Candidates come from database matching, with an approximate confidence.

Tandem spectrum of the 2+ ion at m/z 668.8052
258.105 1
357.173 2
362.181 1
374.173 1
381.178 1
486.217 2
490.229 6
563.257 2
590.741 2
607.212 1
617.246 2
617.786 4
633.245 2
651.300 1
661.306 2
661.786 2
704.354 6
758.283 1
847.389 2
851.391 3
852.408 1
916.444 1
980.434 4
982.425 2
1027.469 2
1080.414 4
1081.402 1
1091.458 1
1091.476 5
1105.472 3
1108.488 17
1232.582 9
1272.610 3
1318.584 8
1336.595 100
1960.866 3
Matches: {"DLQEM[Oxidation]K[hydroxyisobutyryl]EEGR": "90%"}
Modifications: oxidation on M5 and hydroxyisobutyrylation on K6 | Mass error: -1.3 ppm | Cleavages seen: 6 of 9 | Protein match: Solute carrier family 2, facilitated glucose transporter member 1 (Slc2a1, P17809) | Position in protein: 240-249 | Residues the ladder does not order: D1-L2, G9-R10
Peak assignments: 490.229 y4; 704.354 y5; 851.391 y6; 980.434 y7; 1108.488 y8; 357.173 b3; 486.217 b4; 633.245 b5; 847.389 b6; 1105.472 b8; 1091.458 y8-NH3; 1336.595 parent

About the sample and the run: This sample is of Mus musculus origin. Digestion protease: trypsin. Which instrument? timsTOF Pro. Where isotope peaks gave a fragment's charge, it was converted to its singly charged m/z.